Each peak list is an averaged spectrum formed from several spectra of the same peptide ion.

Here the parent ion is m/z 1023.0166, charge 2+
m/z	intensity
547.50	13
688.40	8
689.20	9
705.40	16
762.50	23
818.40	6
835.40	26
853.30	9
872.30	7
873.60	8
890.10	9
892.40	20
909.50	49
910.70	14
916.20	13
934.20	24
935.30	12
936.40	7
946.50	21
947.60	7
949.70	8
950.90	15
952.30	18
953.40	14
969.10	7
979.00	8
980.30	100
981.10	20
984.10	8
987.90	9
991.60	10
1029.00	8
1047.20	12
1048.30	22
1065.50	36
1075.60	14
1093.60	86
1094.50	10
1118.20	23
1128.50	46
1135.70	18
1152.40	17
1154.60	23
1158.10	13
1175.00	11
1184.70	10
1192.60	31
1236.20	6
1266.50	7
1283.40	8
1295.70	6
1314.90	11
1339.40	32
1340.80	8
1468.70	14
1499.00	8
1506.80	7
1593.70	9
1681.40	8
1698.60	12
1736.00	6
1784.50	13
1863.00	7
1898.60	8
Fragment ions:
- y10(2+) or y5, 547.50
- b6-NH3, 689.20
- y7, 762.50
- b7-H2O, 835.40
- b7, 853.30
- y8-NH3, 892.40
- y8, 909.50
- b8-H2O, 934.20
- b8, 952.30
- b8 13C, 953.40
- y9, 980.30
- b9-NH3, 1048.30
- b9, 1065.50
- y10-H2O, 1075.60
- y10, 1093.60
- y10 13C, 1094.50
- y11, 1192.60
- b11-NH3, 1266.50
- b11, 1283.40
- y12, 1339.40
- y13, 1468.70
- b14-H2O, 1593.70
- b15, 1698.60
- b17, 1898.60
Putative peptide: SIM(ox)NDEFVIAFNTISSIK - 0.99
Chemical formula: C91H145N21O30S; Theoretical neutral mass: 2044.0187 Da; Share of listed intensity explained: 56%; Bond coverage: 9 of 17; Taxon: Schizosaccharomyces pombe

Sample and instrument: The sample was taken from Schizosaccharomyces pombe. Ion dissociation was performed by CID. Fragment masses are of low resolution, good to about 0.5 m/z.